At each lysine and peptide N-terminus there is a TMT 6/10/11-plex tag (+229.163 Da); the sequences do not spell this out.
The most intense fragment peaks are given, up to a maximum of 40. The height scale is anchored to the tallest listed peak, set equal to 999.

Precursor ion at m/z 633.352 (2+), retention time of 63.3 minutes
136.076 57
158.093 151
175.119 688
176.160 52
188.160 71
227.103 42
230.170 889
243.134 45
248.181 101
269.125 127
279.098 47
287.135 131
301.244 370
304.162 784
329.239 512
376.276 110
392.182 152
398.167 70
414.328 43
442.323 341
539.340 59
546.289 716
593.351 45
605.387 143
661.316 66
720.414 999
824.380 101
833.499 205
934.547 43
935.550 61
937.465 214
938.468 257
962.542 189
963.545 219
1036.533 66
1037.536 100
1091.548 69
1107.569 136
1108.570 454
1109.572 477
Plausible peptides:
* VLYDLEER (0.99)
Modifications: only the fixed ones; Calculated mass: 1264.6866 Da; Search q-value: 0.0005; Precursor neutral mass: 1264.689 Da; Order taken from the database: none
Ion assignments: 720.414 (b4), 230.170 (cleaved tag), 304.162 (y2), 546.289 (y4), 175.119 (y1), 329.239 (b1), 301.244 (a1), 442.323 (b2), 963.545 (b6 isotope), 937.465 (y7), 833.499 (b5), 962.542 (b6), 392.182 (int(LYD)), 158.093 (y1-NH3), 605.387 (b3), 287.135 (y2-NH3), 824.380 (y6), 661.316 (y5), 136.076 (Y immonium), 279.098 (int(YD)), 243.134 (int(LE)), 414.328 (a2), 934.547 (a6)

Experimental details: Sample from Drosophila melanogaster. Sample details: run type: fraction series; strain: w1118; material: thorax (skeletal muscle), male; mixed conditions: age 1 week and 8 weeks; fraction: 15. The proteins were cleaved with trypsin. Recorded with HCD fragmentation (instrument: Orbitrap Fusion).